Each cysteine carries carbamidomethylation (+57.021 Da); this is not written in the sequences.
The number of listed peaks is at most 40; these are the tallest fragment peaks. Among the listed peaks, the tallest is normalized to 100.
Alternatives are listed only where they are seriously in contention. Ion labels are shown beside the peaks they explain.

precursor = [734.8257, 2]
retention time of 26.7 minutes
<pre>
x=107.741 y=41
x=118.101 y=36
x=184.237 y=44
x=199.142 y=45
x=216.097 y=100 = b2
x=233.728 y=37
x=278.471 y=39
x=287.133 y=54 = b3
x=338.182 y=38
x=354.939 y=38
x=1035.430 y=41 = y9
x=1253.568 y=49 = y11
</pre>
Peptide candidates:
  SQAFEEDDEVTAK (probable)
Elemental formula: C61H93N15O27
Theoretical neutral mass: 1467.6365 Da
Mass error: +0.2 ppm
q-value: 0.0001
Protein's organism: Aspergillus brasiliensis
Measured neutral mass: 1467.637 Da
Residues whose order the peaks leave open: S1-Q2, E5-K13

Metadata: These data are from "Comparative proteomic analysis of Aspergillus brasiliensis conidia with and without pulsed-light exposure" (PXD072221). organism=Aspergillus brasiliensis CBS 101740. Conditions of this sample: strain: CBS 101740; material: conidia; treatment: pulsed light; dose: 1.24 J/cm2. The proteins were cleaved with trypsin. Data acquired on Q Exactive HF.